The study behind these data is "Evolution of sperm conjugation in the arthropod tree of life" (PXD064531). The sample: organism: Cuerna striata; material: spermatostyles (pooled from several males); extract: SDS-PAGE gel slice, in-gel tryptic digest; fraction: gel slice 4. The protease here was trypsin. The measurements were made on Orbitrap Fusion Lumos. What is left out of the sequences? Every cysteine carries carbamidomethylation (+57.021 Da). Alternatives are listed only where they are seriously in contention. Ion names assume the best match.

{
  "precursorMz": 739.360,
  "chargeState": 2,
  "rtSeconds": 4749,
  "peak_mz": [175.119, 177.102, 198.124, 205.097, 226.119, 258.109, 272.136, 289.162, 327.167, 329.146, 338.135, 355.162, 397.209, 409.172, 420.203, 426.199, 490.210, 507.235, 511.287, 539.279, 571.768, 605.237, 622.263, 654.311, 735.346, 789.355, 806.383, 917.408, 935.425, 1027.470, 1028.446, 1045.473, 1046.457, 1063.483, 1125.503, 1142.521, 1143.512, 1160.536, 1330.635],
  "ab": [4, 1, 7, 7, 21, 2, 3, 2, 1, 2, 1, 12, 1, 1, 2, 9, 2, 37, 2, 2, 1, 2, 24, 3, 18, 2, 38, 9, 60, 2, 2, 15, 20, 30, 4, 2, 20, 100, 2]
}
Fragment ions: y10 = 1160.536, y8 = 935.425, y7 = 806.383, y4 = 507.235, y9 = 1063.483, y5 = 622.263, int PQ = 226.119, y9-NH3 = 1046.457, y10-NH3 = 1143.512, y6 = 735.346, y9-H2O = 1045.473, int PQE = 355.162, int PQEA = 426.199, y8-H2O = 917.408, int PQ-CO = 198.124, b2 = 205.097, y1 = 175.119, y2-NH3 = 272.136, int PQEAID = 654.311, int QE = 258.109, int QEA = 329.146, y3 = 420.203, int PQEAI = 539.279, y5-NH3 = 605.237, y10-H2O = 1142.521, y2 = 289.162, y4-NH3 = 490.210, y7-NH3 = 789.355, y12 = 1330.635, a2 = 177.102, y10-H2O^2+ = 571.768
ID: FGIPQEAIDSMNR [99%]
Mods: none | Elemental formula: C63H100N18O21S | Explained intensity: 97% | Bond coverage: 12 of 12 | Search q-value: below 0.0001 | Protein: isocitrate dehydrogenase (NAD(+)) (g.35373, A0A1B6EX06) | Protein positions: 84-96 | Neutral mass: 1476.705 Da